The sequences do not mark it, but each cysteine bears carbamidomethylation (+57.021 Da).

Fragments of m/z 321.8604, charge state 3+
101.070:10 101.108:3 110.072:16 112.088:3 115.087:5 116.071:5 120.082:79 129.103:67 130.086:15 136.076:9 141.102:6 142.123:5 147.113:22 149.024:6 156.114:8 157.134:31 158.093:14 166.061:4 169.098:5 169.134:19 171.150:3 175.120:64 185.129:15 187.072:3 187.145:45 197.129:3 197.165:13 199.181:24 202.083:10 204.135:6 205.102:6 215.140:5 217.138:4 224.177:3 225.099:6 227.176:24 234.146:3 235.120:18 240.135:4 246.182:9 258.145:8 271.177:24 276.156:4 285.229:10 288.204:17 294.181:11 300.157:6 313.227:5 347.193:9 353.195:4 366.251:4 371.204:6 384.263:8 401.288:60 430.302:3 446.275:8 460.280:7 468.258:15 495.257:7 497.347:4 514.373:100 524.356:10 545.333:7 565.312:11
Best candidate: TLIAPPHSK
Match confidence: 99%
Modified residues: none
Formula: C44H74N12O12
Cleavages seen: 6 of 8
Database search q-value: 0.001
Observed mass: 962.559 Da
Peak labels: 101.108: K immonium; 110.072: H immonium; 129.103: y1-H2O; 130.086: y1-NH3; 147.113: y1; 187.145: a2; 197.129: b2-H2O; 215.140: b2; 234.146: y2; 353.195: y3-H2O; 371.204: y3; 468.258: y4; 565.312: y5

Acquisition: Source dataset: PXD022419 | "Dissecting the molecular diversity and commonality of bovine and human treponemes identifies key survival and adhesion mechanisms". Enzyme used for proteolysis: trypsin. The mass spectrometer was Q Exactive.